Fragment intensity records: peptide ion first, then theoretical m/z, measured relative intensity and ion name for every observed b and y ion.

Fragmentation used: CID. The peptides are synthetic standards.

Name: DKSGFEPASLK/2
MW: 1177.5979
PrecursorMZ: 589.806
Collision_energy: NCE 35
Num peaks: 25
244.13 14 b2
258.16 1 y5^2+
260.20 2 y2
268.13 1 b5^2+
331.16 7 b3
347.23 3 y3
381.18 1 b7^2+
388.18 2 b4
396.22 1 y7^2+
416.70 1 b8^2+
418.27 1 y4
424.73 1 y8^2+
460.21 1 b9^2+
515.32 29 y5
532.29 50 y10^2+
535.25 5 b5
644.36 13 y6
664.29 11 b6
761.35 1 b7
791.43 11 y7
832.38 2 b8
848.45 43 y8
919.42 3 b9
935.48 100 y9
1032.50 8 b10

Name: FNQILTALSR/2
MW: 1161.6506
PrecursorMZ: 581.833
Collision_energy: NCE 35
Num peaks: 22
175.12 1 y1
262.12 30 b2
262.15 30 y2
274.16 1 y5^2+
330.71 1 y6^2+
375.24 19 y3
387.25 1 y7^2+
390.18 25 b3
446.27 26 y4
451.28 9 y8^2+
503.26 38 b4
508.30 5 y9^2+
547.32 55 y5
616.35 21 b5
660.40 100 y6
717.39 9 b6
773.49 48 y7
788.43 6 b7
901.51 42 b8
901.55 42 y8
988.55 3 b9
1015.59 2 y9

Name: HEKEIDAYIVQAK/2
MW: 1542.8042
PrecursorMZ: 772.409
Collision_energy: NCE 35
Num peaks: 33
218.15 1 y2
267.11 41 b2
346.21 12 y3
361.22 1 y6^2+
395.20 9 b3
412.20 3 b7^2+
445.28 20 y4
454.25 2 y8^2+
493.73 2 b8^2+
524.25 7 b4
550.27 8 b9^2+
558.36 15 y5
575.31 2 y10^2+
599.81 3 b10^2+
637.33 25 b5
639.36 10 y11^2+
663.84 6 b11^2+
699.36 13 b12^2+
703.88 41 y12^2+
721.42 20 y6
752.36 49 b6
792.46 57 y7
823.39 13 b7
907.49 51 y8
986.46 20 b8
1020.57 49 y9
1099.54 28 b9
1149.61 62 y10
1198.61 35 b10
1277.71 100 y11
1326.67 15 b11
1397.71 6 b12
1406.75 9 y12

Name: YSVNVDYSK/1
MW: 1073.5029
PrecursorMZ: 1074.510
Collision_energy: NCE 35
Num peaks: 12
350.17 1 b3
397.21 49 y3
464.21 13 b4
512.24 100 y4
563.28 25 b5
611.30 41 y5
678.31 41 b6
725.35 75 y6
824.41 65 y7
841.37 36 b7
911.45 25 y8
928.40 19 b8

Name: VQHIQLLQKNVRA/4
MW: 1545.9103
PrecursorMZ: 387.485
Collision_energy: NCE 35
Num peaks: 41
173.12 1 y3^2+
183.10 2 b3^2+
228.13 6 b2
230.14 9 y4^2+
239.15 4 y6^3+
239.64 4 b4^2+
246.16 7 y2
276.84 3 y7^3+
294.18 11 y5^2+
303.67 15 b5^2+
314.53 3 y8^3+
345.22 15 y3
357.22 6 y9^3+
358.21 30 y6^2+
360.21 9 b6^2+
363.56 10 b9^3+
365.19 43 b3
394.92 16 y10^3+
414.76 31 y7^2+
416.76 9 b7^2+
440.60 100 y11^3+
459.27 55 y4
471.30 88 y8^2+
480.78 7 b8^2+
483.29 97 y12^3+
486.63 9 b12^3+
535.33 48 y9^2+
544.83 5 b9^2+
587.36 11 y5
591.87 21 y10^2+
601.85 1 b10^2+
606.34 7 b5
651.39 1 b11^2+
660.40 1 y11^2+
715.42 5 y6
719.42 8 b6
724.43 1 y12^2+
828.51 1 y7
832.50 3 b7
941.59 1 y8
960.56 3 b8

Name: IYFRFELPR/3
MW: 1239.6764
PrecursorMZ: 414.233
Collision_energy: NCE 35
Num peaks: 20
175.12 1 y1
193.13 1 y3^2+
272.17 1 y2
277.15 8 b2
290.67 1 b4^2+
331.19 1 y5^2+
364.20 1 b5^2+
385.26 1 y3
409.24 1 y6^2+
424.22 1 b3
428.72 1 b6^2+
482.77 100 y7^2+
485.26 1 b7^2+
514.30 1 y4
564.30 47 y8^2+
580.32 1 b4
661.37 1 y5
727.39 1 b5
856.44 1 b6
969.52 1 b7

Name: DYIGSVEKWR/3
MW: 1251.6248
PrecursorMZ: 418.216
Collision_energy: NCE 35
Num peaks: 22
175.12 3 y1
181.10 1 y2^2+
245.15 1 y3^2+
279.10 20 b2
309.67 1 y4^2+
359.21 1 y5^2+
361.20 1 y2
392.18 5 b3
402.72 2 y6^2+
431.23 46 y7^2+
449.20 1 b4
487.77 100 y8^2+
536.24 1 b5
539.76 1 b9^2+
569.31 1 y9^2+
618.34 1 y4
635.30 1 b6
717.40 1 y5
764.35 1 b7
804.44 1 y6
861.46 1 y7
892.44 1 b8